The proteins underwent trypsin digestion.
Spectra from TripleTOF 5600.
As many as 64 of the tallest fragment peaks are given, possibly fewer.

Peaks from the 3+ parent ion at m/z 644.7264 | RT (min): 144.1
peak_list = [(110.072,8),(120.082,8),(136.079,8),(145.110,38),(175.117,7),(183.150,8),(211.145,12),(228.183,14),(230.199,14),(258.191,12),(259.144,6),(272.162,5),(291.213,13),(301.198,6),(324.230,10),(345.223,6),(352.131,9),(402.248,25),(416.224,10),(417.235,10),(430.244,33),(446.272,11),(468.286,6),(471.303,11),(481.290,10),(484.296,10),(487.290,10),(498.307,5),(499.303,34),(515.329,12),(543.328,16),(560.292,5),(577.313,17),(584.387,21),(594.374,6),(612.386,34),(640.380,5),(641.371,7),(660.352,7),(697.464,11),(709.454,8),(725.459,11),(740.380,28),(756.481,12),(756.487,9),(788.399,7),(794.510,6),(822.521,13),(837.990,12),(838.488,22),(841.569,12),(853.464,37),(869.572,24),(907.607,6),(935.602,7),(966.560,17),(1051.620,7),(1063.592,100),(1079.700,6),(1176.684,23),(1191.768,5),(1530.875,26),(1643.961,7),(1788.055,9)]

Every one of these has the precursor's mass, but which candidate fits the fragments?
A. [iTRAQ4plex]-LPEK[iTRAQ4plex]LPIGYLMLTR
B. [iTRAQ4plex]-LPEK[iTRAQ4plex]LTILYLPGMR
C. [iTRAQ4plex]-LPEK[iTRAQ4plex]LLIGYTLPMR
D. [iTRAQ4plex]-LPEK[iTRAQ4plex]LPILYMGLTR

Answer: D ([iTRAQ4plex]-LPEK[iTRAQ4plex]LPILYMGLTR). Matches (b and y ions) = 11 for A, 8 for B, 8 for C and 14 for D.

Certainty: 99%
Fragment matches: {"cleaved tag": 145.110, "y1": 175.117, "a1": 230.199, "b1": 258.191, "y2-NH3": 259.144, "int. GLT": 272.162, "int. LPI": 324.230, "int. YMG": 352.131, "y4": 446.272, "int. PEK[iTRAQ4plex]-H2O": 481.290, "b3": 484.296, "int. PILY": 487.290, "int. PEK[iTRAQ4plex]": 499.303, "int. EK[iTRAQ4plex]L": 515.329, "y5-NH3": 560.292, "y5": 577.313, "int. PEK[iTRAQ4plex]L": 612.386, "y6": 740.380, "b4": 756.487, "int. PEK[iTRAQ4plex]LPI": 822.521, "y13++": 837.990, "y13++ isotope": 838.488, "y7": 853.464, "b5": 869.572, "y8": 966.560, "y9": 1063.592, "b7": 1079.700, "y10": 1176.684}